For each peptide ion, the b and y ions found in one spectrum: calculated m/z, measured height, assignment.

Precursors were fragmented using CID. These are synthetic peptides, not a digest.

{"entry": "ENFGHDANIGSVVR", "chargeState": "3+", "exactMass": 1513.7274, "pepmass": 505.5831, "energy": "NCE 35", "mz": [175.119,187.132,230.648,244.093,259.158,274.187,293.124,315.700,350.638,373.256,386.156,391.161,408.240,443.178,448.183,460.288,517.309,528.231,534.283,562.794,571.747,585.242,621.281,630.393,636.328,670.815,693.350,700.269,744.436,771.306,815.473,885.349,930.500,998.433,1055.454,1124.581,1142.486,1241.555], "intensity": [0.014,0.005,0.011,0.012,0.018,0.075,0.001,0.052,0.003,0.142,0.007,0.006,0.005,0.069,0.012,0.238,1.000,0.062,0.005,0.047,0.024,0.005,0.011,0.062,0.092,0.007,0.007,0.005,0.013,0.012,0.002,0.068,0.001,0.005,0.002,0.002,0.001,0.001], "assignment": ["y(1)","y(3)^2+","y(4)^2+","b(2)","y(5)^2+","y(2)","b(5)^2+","y(6)^2+","b(6)^2+","y(3)","b(7)^2+","b(3)","y(8)^2+","b(8)^2+","b(4)","y(4)","y(5)","b(10)^2+","y(10)^2+","y(11)^2+","b(11)^2+","b(5)","b(12)^2+","y(6)","y(12)^2+","b(13)^2+","y(13)^2+","b(6)","y(7)","b(7)","y(8)","b(8)","y(9)","b(9)","b(10)","y(11)","b(11)","b(12)"]}

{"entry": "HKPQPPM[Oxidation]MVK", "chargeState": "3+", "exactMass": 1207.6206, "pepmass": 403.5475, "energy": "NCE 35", "mz": [147.113,182.111,189.114,246.140,246.181,262.632,266.161,294.666,311.159,343.193,359.685,363.214,377.222,472.241,482.231,491.272,531.765,536.288,588.325,621.310,718.363], "intensity": [0.041,0.010,0.008,0.042,0.042,0.005,0.074,0.305,0.023,0.042,1.000,0.031,0.380,0.041,0.175,0.203,0.223,0.065,0.015,0.535,0.338], "assignment": ["y(1)","b(3)^2+","y(3)^2+","b(4)^2+","y(2)","y(4)^2+","b(2)","b(5)^2+","y(5)^2+","b(6)^2+","y(6)^2+","b(3)","y(3)","y(8)^2+","b(8)^2+","b(4)","b(9)^2+","y(9)^2+","b(5)","y(5)","y(6)"]}

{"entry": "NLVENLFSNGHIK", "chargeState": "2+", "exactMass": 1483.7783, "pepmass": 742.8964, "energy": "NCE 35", "mz": [228.134,260.197,327.203,328.180,397.256,454.277,456.245,458.256,515.277,568.320,570.288,613.302,629.333,655.352,669.844,683.372,685.875,802.421,830.441,915.505,917.473,1029.548,1031.516,1088.537,1158.590,1225.596,1257.659,1338.680,1370.743], "intensity": [0.067,0.112,0.257,0.043,0.087,0.173,0.131,0.071,0.133,0.187,0.128,0.152,1.000,0.566,0.221,0.323,0.341,0.709,0.098,0.258,0.124,0.430,0.133,0.052,0.602,0.167,0.270,0.182,0.008], "assignment": ["b(2)","y(2)","b(3)","y(6)^2+","y(3)","y(4)","b(4)","y(8)^2+","y(9)^2+","y(5)","b(5)","b(11)^2+","y(11)^2+","y(6)","b(12)^2+","b(6)","y(12)^2+","y(7)","b(7)","y(8)","b(8)","y(9)","b(9)","b(10)","y(10)","b(11)","y(11)","b(12)","y(12)"]}

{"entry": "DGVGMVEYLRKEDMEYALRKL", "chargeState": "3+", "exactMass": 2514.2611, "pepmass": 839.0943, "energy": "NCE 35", "mz": [260.197,265.195,272.124,329.146,382.245,416.298,460.186,512.286,529.382,559.254,560.776,569.800,600.419,624.824,634.321,688.297,689.345,698.369,746.859,763.482,776.419,812.379,851.360,876.900,892.525,914.493,958.432,964.444,979.014,993.950,1023.566,1028.548,1050.492,1094.069,1120.546,1122.579,1128.543,1138.593,1172.114,1192.590,1200.624,1248.641,1267.635,1377.683,1395.730,1492.710,1623.750,1752.793], "intensity": [0.008,0.001,0.013,0.022,0.010,0.033,0.041,0.042,0.061,0.038,0.009,0.027,0.090,0.011,0.025,0.032,0.149,0.059,0.309,0.223,0.099,0.057,0.006,0.064,0.135,0.315,0.030,0.028,0.604,0.034,0.331,0.716,0.029,0.240,0.060,1.000,0.105,0.101,0.021,0.039,0.006,0.015,0.027,0.012,0.012,0.016,0.002,0.001], "assignment": ["y(2)","y(4)^2+","b(3)","b(4)","y(6)^2+","y(3)","b(5)","y(8)^2+","y(4)","b(6)","b(10)^2+","y(9)^2+","y(5)","b(11)^2+","y(10)^2+","b(7)","b(12)^2+","y(11)^2+","b(13)^2+","y(6)","y(12)^2+","b(14)^2+","b(8)","b(15)^2+","y(7)","y(14)^2+","b(16)^2+","b(9)","y(15)^2+","b(17)^2+","y(8)","y(16)^2+","b(18)^2+","y(17)^2+","b(10)","y(18)^2+","b(19)^2+","y(9)","y(19)^2+","b(20)^2+","y(20)^2+","b(11)","y(10)","b(12)","y(11)","b(13)","b(14)","b(15)"]}

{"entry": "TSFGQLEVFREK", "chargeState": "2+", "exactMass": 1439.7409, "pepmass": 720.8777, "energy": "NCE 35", "mz": [276.155,336.155,393.177,404.222,432.257,521.235,524.793,553.304,579.325,583.304,626.838,634.320,647.825,670.354,678.393,763.362,807.436,862.430,920.520,1009.499,1048.579,1105.600,1165.600,1252.668,1294.643,1339.700], "intensity": [0.048,0.011,0.028,0.020,0.204,0.084,0.036,0.321,0.470,0.025,1.000,0.100,0.032,0.214,0.583,0.049,0.667,0.065,0.617,0.040,0.133,0.303,0.147,0.091,0.146,0.004], "assignment": ["y(2)","b(3)","b(4)","y(6)^2+","y(3)","b(5)","y(8)^2+","y(9)^2+","y(4)","b(10)^2+","y(10)^2+","b(6)","b(11)^2+","y(11)^2+","y(5)","b(7)","y(6)","b(8)","y(7)","b(9)","y(8)","y(9)","b(10)","y(10)","b(11)","y(11)"]}

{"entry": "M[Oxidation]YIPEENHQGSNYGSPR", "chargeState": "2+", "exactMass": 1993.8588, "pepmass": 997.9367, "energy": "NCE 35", "mz": [311.106,359.204,416.225,419.196,424.190,483.225,521.243,579.289,608.259,608.776,650.285,673.298,693.331,708.796,737.819,779.328,780.363,786.345,790.328,837.385,842.887,862.354,893.371,910.881,924.419,965.444,1030.430,1102.502,1158.488,1215.510,1216.545,1302.542,1345.588,1416.585,1474.631,1571.683,1579.648,1636.670,1684.767,1723.702,1820.754], "intensity": [0.039,0.012,0.021,0.002,0.203,0.006,0.008,0.046,0.004,0.011,0.010,0.217,0.027,0.002,0.029,0.018,0.043,1.000,0.003,0.208,0.220,0.005,0.028,0.011,0.042,0.012,0.081,0.098,0.060,0.026,0.113,0.005,0.077,0.026,0.028,0.598,0.030,0.016,0.008,0.033,0.002], "assignment": ["b(2)","y(3)","y(4)","y(8)^2+","b(3)","y(9)^2+","b(4)","y(5)","b(10)^2+","y(11)^2+","b(5)","y(12)^2+","y(6)","b(12)^2+","y(13)^2+","b(6)","y(7)","y(14)^2+","b(13)^2+","y(8)","y(15)^2+","b(15)^2+","b(7)","b(16)^2+","y(16)^2+","y(9)","b(8)","y(10)","b(9)","b(10)","y(11)","b(11)","y(12)","b(12)","y(13)","y(14)","b(13)","b(14)","y(15)","b(15)","b(16)"]}

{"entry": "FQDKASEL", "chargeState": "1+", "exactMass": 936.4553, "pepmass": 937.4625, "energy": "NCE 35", "mz": [276.134,348.177,391.161,419.214,519.256,547.309,590.293,662.336,677.325,790.394,806.368], "intensity": [0.049,0.002,0.130,0.007,0.244,0.139,0.506,0.280,0.320,0.018,1.000], "assignment": ["b(2)","y(3)","b(3)","y(4)","b(4)","y(5)","b(5)","y(6)","b(6)","y(7)","b(7)"]}

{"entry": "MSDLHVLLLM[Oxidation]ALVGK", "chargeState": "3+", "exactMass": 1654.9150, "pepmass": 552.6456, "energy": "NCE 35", "mz": [152.105,204.134,208.647,219.080,244.166,303.203,317.683,334.107,342.163,374.225,398.705,416.287,430.767,447.191,455.247,487.309,487.324,511.789,584.250,585.307,605.373,620.825,634.359,677.367,683.318,719.429,726.901,747.443,755.412,762.945,796.402,860.527,909.486,973.611,1022.570,1072.680,1240.643,1322.823,1353.727], "intensity": [0.001,0.083,0.008,0.039,0.051,0.095,0.028,0.056,0.082,0.110,0.100,0.136,0.063,0.088,0.115,0.360,0.360,0.164,0.125,0.191,0.202,0.190,0.340,0.179,0.099,0.240,0.169,0.210,0.105,1.000,0.099,0.127,0.107,0.046,0.013,0.006,0.014,0.002,0.001], "assignment": ["y(3)^2+","y(2)","y(4)^2+","b(2)","y(5)^2+","y(3)","y(6)^2+","b(3)","b(6)^2+","y(7)^2+","b(7)^2+","y(4)","y(8)^2+","b(4)","b(8)^2+","y(9)^2+","y(5)","b(9)^2+","b(5)","b(10)^2+","y(11)^2+","b(11)^2+","y(6)","b(12)^2+","b(6)","y(13)^2+","b(13)^2+","y(7)","b(14)^2+","y(14)^2+","b(7)","y(8)","b(8)","y(9)","b(9)","y(10)","b(11)","y(12)","b(12)"]}

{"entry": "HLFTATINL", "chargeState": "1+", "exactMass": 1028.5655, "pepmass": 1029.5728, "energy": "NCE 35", "mz": [359.229,398.219,460.277,499.266,531.314,570.303,632.361,671.351,779.430,784.435,892.514,898.478], "intensity": [0.005,0.032,0.017,0.020,0.002,0.113,0.014,0.197,0.083,0.729,0.009,1.000], "assignment": ["y(3)","b(3)","y(4)","b(4)","y(5)","b(5)","y(6)","b(6)","y(7)","b(7)","y(8)","b(8)"]}

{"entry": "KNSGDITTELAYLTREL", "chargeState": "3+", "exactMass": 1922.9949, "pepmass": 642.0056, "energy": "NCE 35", "mz": [194.103,209.126,243.145,261.145,308.158,316.192,330.177,387.199,409.206,417.246,433.243,489.785,502.226,518.293,530.269,554.306,565.788,615.310,631.377,647.320,655.354,703.862,716.357,754.386,769.409,794.441,817.405,832.436,841.436,865.478,896.957,946.448,978.562,1059.532,1107.604,1130.569,1293.632,1309.700], "intensity": [0.001,0.001,0.045,0.023,0.003,0.006,0.005,0.015,0.008,0.067,0.004,0.008,0.020,0.076,0.034,0.030,0.041,0.024,0.049,0.006,0.010,0.062,0.007,0.109,0.005,0.032,0.006,0.466,0.279,0.014,1.000,0.010,0.003,0.005,0.002,0.007,0.001,0.001], "assignment": ["b(4)^2+","y(3)^2+","b(2)","y(2)","b(6)^2+","y(5)^2+","b(3)","b(4)","b(8)^2+","y(3)","y(7)^2+","y(8)^2+","b(5)","y(4)","b(10)^2+","y(9)^2+","b(11)^2+","b(6)","y(5)","b(12)^2+","y(11)^2+","b(13)^2+","b(7)","b(14)^2+","y(13)^2+","y(6)","b(8)","b(15)^2+","y(15)^2+","y(7)","b(16)^2+","b(9)","y(8)","b(10)","y(9)","b(11)","b(12)","y(11)"]}

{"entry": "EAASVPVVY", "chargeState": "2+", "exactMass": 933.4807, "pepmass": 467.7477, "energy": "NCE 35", "mz": [182.081,201.087,272.124,281.150,359.156,380.218,458.225,477.271,576.339,654.346,663.371,734.408,753.414,805.445], "intensity": [1.000,0.023,0.001,0.695,0.022,0.039,0.196,0.016,0.008,0.056,0.001,0.043,0.290,0.009], "assignment": ["y(1)","b(2)","b(3)","y(2)","b(4)","y(3)","b(5)","y(4)","y(5)","b(7)","y(6)","y(7)","b(8)","y(8)"]}

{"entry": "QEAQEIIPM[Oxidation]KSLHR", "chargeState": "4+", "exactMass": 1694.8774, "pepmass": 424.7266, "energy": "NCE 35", "mz": [142.425,156.593,171.436,175.119,213.135,214.134,258.108,263.146,295.497,312.178,320.698,329.146,333.192,394.216,413.901,442.742,456.587,457.204,480.266,499.284,507.929,512.294,555.826,586.247,620.348,636.319,640.389,684.377,699.331,761.390,784.417,787.424,812.415], "intensity": [0.001,0.002,0.004,0.017,0.010,0.002,0.010,0.003,0.060,0.042,0.002,0.016,0.063,0.017,0.050,1.000,0.014,0.029,0.050,0.327,0.009,0.008,0.118,0.094,0.045,0.004,0.005,0.008,0.139,0.001,0.001,0.001,0.005], "assignment": ["y(3)^3+","y(2)^2+","y(4)^3+","y(1)","y(3)^2+","y(5)^3+","b(2)","y(6)^3+","y(7)^3+","y(2)","y(5)^2+","b(3)","y(8)^3+","y(6)^2+","y(10)^3+","y(7)^2+","y(11)^3+","b(4)","y(12)^3+","y(8)^2+","b(13)^3+","y(4)","y(9)^2+","b(5)","y(10)^2+","b(11)^2+","y(5)","y(11)^2+","b(6)","b(13)^2+","y(13)^2+","y(6)","b(7)"]}

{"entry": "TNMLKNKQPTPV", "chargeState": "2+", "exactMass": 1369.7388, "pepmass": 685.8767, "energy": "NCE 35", "mz": [215.139,216.098,316.187,335.200,347.138,392.222,413.239,456.269,460.222,528.287,541.298,578.811,588.317,627.337,635.353,669.393,702.360,783.436,830.455,911.531,958.514,1024.615,1055.567,1155.655,1156.614], "intensity": [0.479,0.149,0.016,0.011,0.296,0.016,0.226,0.006,0.149,0.119,0.159,0.612,0.080,1.000,0.082,0.386,0.067,0.333,0.246,0.253,0.455,0.090,0.014,0.035,0.621], "assignment": ["y(2)","b(2)","y(3)","y(6)^2+","b(3)","y(7)^2+","y(4)","y(8)^2+","b(4)","b(9)^2+","y(5)","b(10)^2+","b(5)","b(11)^2+","y(11)^2+","y(6)","b(6)","y(7)","b(7)","y(8)","b(8)","y(9)","b(9)","y(10)","b(10)"]}

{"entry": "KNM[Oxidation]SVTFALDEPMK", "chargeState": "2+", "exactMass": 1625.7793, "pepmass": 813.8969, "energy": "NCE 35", "mz": [243.145,278.153,375.206,390.181,402.202,448.221,475.736,477.213,504.249,526.260,562.276,576.281,619.276,619.310,675.324,677.329,732.360,740.844,749.849,803.397,824.397,895.434,950.465,1008.518,1051.513,1123.545,1237.613,1252.588,1349.641,1384.649,1480.681,1498.692], "intensity": [0.024,0.010,0.039,0.115,0.021,0.029,0.017,0.005,0.029,0.019,0.028,0.088,0.066,0.066,0.038,0.068,0.858,0.348,1.000,0.050,0.030,0.627,0.029,0.435,0.035,0.037,0.156,0.080,0.002,0.103,0.070,0.184], "assignment": ["b(2)","y(2)","y(3)","b(3)","y(7)^2+","b(8)^2+","y(8)^2+","b(4)","y(4)","y(9)^2+","b(10)^2+","b(5)","y(5)","y(11)^2+","b(12)^2+","b(6)","y(6)","b(13)^2+","y(13)^2+","y(7)","b(7)","b(8)","y(8)","b(9)","y(9)","b(10)","y(11)","b(11)","b(12)","y(12)","b(13)","y(13)"]}